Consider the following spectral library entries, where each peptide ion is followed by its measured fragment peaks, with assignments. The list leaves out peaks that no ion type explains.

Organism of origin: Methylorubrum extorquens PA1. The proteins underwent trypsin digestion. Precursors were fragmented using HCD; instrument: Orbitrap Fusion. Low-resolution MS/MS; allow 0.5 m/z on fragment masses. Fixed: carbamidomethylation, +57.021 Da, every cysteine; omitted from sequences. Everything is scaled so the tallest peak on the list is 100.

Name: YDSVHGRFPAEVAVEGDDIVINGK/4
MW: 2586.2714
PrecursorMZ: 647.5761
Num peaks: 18
129.18 48 y1-H2O
136.17 25 imm Y
204.22 11 y2
318.26 18 y3
431.33 42 y4
530.34 75 y5
531.35 22 y5 13C
615.22 10 y12(2+)
630.55 37 b11(2+)
643.49 14 y6
679.86 35 b12(2+)
715.63 100 b13(2+)
757.55 63 b21(3+)
765.00 33 y15(2+) or b14(2+)
813.41 13 y16(2+)
815.43 10 b7
915.79 10 b17(2+)
973.20 55 b18(2+)
Confidence: 0.99